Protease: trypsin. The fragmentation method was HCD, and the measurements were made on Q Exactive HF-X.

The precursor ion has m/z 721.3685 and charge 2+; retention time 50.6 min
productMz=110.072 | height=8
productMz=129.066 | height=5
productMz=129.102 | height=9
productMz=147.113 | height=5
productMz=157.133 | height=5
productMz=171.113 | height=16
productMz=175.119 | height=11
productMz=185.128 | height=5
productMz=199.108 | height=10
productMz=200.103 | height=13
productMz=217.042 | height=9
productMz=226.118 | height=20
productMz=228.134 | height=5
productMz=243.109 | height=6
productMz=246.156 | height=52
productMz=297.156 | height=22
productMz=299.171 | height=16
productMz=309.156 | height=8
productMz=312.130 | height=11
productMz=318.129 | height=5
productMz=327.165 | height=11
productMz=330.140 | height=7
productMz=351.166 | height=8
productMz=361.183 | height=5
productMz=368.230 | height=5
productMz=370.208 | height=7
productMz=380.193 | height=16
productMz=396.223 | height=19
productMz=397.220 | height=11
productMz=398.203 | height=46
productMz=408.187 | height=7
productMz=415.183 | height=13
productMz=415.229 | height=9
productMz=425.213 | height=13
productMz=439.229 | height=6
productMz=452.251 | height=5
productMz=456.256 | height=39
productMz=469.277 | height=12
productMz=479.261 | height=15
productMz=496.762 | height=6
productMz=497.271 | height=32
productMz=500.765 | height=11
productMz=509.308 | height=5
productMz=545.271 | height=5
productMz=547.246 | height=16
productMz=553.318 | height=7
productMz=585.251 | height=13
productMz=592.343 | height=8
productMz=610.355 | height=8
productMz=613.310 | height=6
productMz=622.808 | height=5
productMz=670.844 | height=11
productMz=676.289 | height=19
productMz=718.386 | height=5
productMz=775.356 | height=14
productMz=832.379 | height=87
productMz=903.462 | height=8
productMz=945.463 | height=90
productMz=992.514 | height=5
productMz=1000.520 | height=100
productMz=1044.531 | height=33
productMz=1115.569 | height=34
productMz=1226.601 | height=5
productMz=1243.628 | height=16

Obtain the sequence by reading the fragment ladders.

From precursor m/z 721.3685 and charge 2+, the neutral mass comes to 1440.722 Da.

Series: y; read from: C-terminus; start: water plus a proton (19.018):
y1 175.119: +156.101 = R
y2 246.156: +71.037 = A
y3 361.183: +115.027 = D
y 547.246: +186.063 = a mass that would fit W, or A + D, or E + G
y 676.289: +129.043 = E
y 775.356: +99.067 = V
y 832.379: +57.023 = G
y 945.463: +113.084 = L/I
y 1044.531: +99.068 = V
y 1115.569: +71.038 = A
y 1243.628: +128.059 = Q
Subtracting the last y ion from MH+: 198.10 = a mass that would fit P + T

b series, N-terminal residue first, counted from a proton (1.007):
b2 199.108: +198.101 = a mass that would fit P + T
b3 327.165: +128.057 = Q
b4 398.203: +71.038 = A
b5 497.271: +99.068 = V
b6 610.355: +113.084 = L/I

So far the sequence reads <198.101>QAVLGVE<186.063>DAR, with masses in place of the unread parts. Any L could be I.

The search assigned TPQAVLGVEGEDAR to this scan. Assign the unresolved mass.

The gap of 198.101 is TP, calculated 198.100.
The gap of 186.063 is GE, calculated 186.064.
The peptide's calculated mass is 1440.721 Da.

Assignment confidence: confident
Assigned peaks: a2 = 171.113, y1 = 175.119, b2 = 199.108, QA internal = 200.103, PQ internal = 226.118, y2 = 246.156, PQA internal = 297.156, a3 = 299.171, b3-H2O = 309.156, b3 = 327.165, y3 = 361.183, a4 = 370.208, b4-H2O = 380.193, PQAV internal = 396.223, b4 = 398.203, VEGE internal = 415.183, a5 = 469.277, b5-H2O = 479.261, b5 = 497.271, PQAVL internal = 509.308, y5 = 547.246, b6-H2O = 592.343, b6 = 610.355, y12-H2O++ = 613.310, y13++ = 670.844, y6 = 676.289, y7 = 775.356, y8 = 832.379, y9 = 945.463, y10 = 1044.531, y11 = 1115.569, y12-NH3 = 1226.601, y12 = 1243.628